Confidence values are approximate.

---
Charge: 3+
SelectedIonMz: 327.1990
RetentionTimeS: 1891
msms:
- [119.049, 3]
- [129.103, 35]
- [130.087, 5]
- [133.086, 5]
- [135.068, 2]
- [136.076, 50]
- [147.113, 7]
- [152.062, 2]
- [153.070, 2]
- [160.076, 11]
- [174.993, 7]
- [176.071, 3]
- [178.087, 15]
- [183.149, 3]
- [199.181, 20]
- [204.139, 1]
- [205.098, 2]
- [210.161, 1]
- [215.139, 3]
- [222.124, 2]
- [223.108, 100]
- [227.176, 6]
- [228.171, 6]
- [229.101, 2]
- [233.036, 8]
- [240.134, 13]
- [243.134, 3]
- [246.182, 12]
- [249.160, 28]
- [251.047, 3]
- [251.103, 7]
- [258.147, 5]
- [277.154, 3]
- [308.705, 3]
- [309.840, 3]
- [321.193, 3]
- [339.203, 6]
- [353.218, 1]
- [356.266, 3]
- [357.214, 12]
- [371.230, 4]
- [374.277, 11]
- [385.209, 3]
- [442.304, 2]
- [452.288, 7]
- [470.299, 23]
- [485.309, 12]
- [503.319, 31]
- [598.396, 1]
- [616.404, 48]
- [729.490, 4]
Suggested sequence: SYILEKVK (80%); SYLIEKVK (15%)
The I/L forms fit the peaks equally well.
Observed mass: 978.575 Da
Labelled peaks, assuming the first: 129.10 y1-H2O, 130.09 y1-NH3, 136.08 imm(Y), 147.11 y1, 199.18 IL-CO internal, 215.14 LE-CO internal, 223.11 a2, 227.18 IL internal, 228.17 y2-H2O, 240.13 EK-H2O internal, 243.13 LE internal, 246.18 y2, 249.16 YI-CO internal, 251.10 b2, 258.15 EK internal, 277.15 YI internal, 308.71 y5²⁺, 321.19 precursor-H2O³⁺, 339.20 EKV-H2O internal, 353.22 LEK-H2O internal, 356.27 y3-H2O, 357.21 EKV internal, 371.23 LEK internal, 374.28 y3, 470.30 LEKV internal, 485.31 y4-H2O, 503.32 y4, 598.40 y5-H2O, 616.40 y5, 729.49 y6

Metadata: organism=Homo sapiens. Digestion of the proteins employed trypsin. Fragmented using HCD.